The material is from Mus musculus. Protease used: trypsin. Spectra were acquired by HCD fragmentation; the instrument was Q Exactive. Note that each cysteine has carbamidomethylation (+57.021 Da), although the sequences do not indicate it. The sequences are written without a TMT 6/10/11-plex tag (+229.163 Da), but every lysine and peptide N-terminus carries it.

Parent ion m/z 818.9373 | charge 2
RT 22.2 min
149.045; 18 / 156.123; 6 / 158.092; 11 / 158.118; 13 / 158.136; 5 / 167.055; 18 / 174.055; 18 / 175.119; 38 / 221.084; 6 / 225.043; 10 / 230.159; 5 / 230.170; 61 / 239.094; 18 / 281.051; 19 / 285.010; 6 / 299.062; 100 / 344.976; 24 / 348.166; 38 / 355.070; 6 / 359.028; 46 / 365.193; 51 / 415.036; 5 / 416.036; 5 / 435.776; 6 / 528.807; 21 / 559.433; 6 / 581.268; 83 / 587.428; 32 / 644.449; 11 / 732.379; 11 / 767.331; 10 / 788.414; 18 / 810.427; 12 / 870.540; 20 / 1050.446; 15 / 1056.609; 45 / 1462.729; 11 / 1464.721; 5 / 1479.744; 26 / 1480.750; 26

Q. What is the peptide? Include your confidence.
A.
  KGPEADSEW(kyn)R - 0.90

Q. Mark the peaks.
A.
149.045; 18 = none / 156.123; 6 = none / 158.092; 11 = y1-17 / 158.118; 13 = none / 158.136; 5 = none / 167.055; 18 = none / 174.055; 18 = none / 175.119; 38 = y1 / 221.084; 6 = none / 225.043; 10 = none / 230.159; 5 = none / 230.170; 61 = whole tag / 239.094; 18 = none / 281.051; 19 = none / 285.010; 6 = none / 299.062; 100 = none / 344.976; 24 = none / 348.166; 38 = y2-17 / 355.070; 6 = none / 359.028; 46 = none / 365.193; 51 = y2 / 415.036; 5 = none / 416.036; 5 = none / 435.776; 6 = none / 528.807; 21 = b6(2+) / 559.433; 6 = a1 / 581.268; 83 = y4 / 587.428; 32 = b1 / 644.449; 11 = b2 / 732.379; 11 = none / 767.331; 10 = y6 / 788.414; 18 = none / 810.427; 12 = precursor-17(2+) / 870.540; 20 = b4 / 1050.446; 15 = y9 / 1056.609; 45 = b6 / 1462.729; 11 = none / 1464.721; 5 = none / 1479.744; 26 = none / 1480.750; 26 = none

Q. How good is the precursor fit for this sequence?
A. Calc. m/z 818.9384, error -1.3 ppm.